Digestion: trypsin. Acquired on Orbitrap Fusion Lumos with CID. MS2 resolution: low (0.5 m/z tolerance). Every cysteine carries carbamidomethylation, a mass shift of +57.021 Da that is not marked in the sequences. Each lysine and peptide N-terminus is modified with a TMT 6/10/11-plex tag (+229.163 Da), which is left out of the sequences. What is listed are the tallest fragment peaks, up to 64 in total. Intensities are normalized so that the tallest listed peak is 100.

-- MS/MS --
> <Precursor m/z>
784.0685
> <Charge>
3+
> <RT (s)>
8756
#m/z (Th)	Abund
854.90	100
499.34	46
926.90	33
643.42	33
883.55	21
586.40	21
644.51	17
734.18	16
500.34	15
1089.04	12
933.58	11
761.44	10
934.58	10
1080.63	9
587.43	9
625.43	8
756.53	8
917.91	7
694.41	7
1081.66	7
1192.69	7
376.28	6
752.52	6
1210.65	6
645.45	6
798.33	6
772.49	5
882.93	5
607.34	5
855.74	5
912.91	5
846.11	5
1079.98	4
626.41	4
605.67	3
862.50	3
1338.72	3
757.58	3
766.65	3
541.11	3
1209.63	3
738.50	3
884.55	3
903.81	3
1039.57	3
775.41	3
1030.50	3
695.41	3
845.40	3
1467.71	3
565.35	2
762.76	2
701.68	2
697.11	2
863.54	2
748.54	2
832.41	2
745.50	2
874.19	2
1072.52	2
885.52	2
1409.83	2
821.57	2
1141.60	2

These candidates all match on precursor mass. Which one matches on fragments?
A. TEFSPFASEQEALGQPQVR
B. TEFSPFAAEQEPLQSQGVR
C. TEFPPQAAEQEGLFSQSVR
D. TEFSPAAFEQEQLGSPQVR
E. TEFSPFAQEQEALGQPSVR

Choice D, TEFSPAAFEQEQLGSPQVR. Totals of matched b and y ions: 3 for A, 6 for B, 2 for C, 12 for D and 5 for E.

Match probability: 99%
Peaks accounted for: y4 at 499.34 | y5 at 586.40 | y6 at 643.42 | y7 at 756.53 | y10 at 1141.60 | b3 at 607.34 | b4 at 694.41 | b6 at 862.50 | b7 at 933.58 | b8 at 1080.63 | b9 at 1209.63 | b11++ at 734.18 | b13++ at 854.90 | b15++ at 926.90 | b18++ at 1089.04 | y6-H2O at 625.43 | y7-H2O at 738.50 | y4 M+1 at 500.34 | y5 M+1 at 587.43 | y6 M+1 at 644.51 | b4 M+1 at 695.41 | y7 M+1 at 757.58 | b8 M+1 at 1081.66